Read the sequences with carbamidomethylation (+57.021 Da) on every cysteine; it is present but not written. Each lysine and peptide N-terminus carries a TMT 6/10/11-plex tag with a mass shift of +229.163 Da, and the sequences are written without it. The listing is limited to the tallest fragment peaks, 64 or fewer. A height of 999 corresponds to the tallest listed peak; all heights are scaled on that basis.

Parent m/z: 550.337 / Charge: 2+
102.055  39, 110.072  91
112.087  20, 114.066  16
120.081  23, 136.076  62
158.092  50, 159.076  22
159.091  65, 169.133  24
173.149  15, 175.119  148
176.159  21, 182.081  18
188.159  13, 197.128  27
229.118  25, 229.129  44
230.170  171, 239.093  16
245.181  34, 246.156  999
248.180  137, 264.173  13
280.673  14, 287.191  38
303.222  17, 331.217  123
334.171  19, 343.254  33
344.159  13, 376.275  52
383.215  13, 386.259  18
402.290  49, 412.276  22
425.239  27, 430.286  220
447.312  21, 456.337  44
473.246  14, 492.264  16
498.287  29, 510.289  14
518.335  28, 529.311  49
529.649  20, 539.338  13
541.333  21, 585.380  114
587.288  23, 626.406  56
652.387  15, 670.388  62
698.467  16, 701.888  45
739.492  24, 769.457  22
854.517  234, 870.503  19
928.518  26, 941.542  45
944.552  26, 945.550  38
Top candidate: TVPVLDAR, almost certain, 99%
Modifications: only the fixed ones; Calculated monoisotopic mass: 1098.6600 Da; Explained intensity: 63%; Backbone bonds with an ion: 6 of 7; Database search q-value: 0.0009; Precursor neutral mass: 1098.659 Da; Stretches of unproven order: P3-V4
Fragment ions:
175.119,y1
246.156,y2
670.388,y6
769.457,y7
331.217,b1
430.286,b2
626.406,b4
739.492,b5
854.517,b6
158.092,y1-NH3
229.129,y2-NH3
344.159,y3-NH3
412.276,b2-H2O
303.222,a1
402.290,a2
541.333,precursor-H2O²⁺
169.133,internal VP-CO
197.128,internal VP
229.118,internal LD
425.239,internal PVLD
112.087,Imm-R-NH3
230.170,cleaved tag

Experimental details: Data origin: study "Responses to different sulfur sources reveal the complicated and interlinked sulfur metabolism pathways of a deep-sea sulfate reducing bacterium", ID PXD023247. The analysed material came from Oceanidesulfovibrio marinus. Conditions of this sample: run type: fraction series; strain: CS1; material: cells. Proteins were subjected to digestion with trypsin. These are HCD spectra acquired on Q Exactive Plus.